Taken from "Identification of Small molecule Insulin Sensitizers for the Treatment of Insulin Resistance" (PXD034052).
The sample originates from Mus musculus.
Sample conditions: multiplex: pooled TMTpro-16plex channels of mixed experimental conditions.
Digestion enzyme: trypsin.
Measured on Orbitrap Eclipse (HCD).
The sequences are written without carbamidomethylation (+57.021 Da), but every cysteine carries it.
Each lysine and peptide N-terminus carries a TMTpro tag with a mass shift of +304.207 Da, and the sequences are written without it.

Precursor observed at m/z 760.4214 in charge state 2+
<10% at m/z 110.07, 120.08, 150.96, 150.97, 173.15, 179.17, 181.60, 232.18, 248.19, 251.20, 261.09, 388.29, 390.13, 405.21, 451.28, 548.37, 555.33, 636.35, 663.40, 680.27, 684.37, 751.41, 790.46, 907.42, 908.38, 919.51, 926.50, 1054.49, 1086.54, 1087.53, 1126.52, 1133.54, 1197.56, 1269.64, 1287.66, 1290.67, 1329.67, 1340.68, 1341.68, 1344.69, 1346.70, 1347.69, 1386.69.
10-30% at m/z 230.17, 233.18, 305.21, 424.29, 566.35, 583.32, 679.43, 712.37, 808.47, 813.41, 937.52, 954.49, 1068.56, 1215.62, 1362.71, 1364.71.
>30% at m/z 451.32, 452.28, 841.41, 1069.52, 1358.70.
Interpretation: FMEEIDK, 99%
Matched intensity: 58%
Bonds covered: 6 of 6
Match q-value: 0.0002
Protein match: Actin-related protein 2/3 complex subunit 4 (Arpc4, P59999)
Protein positions: 138-144
Cleavage: one end was not made by the enzyme
Stretches of unproven order: none
Assignments: [(451.32, "y1"), (566.35, "y2"), (679.43, "y3"), (808.47, "y4"), (937.52, "y5"), (1068.56, "y6"), (452.28, "b1"), (583.32, "b2"), (712.37, "b3"), (841.41, "b4"), (954.49, "b5"), (1069.52, "b6"), (790.46, "y4-H2O"), (919.51, "y5-H2O"), (424.29, "a1"), (555.33, "a2"), (684.37, "a3"), (813.41, "a4"), (926.50, "a5"), (751.41, "p-H2O 2+"), (261.09, "internal-ME"), (390.13, "internal-MEE"), (120.08, "immonium F"), (305.21, "whole tag")]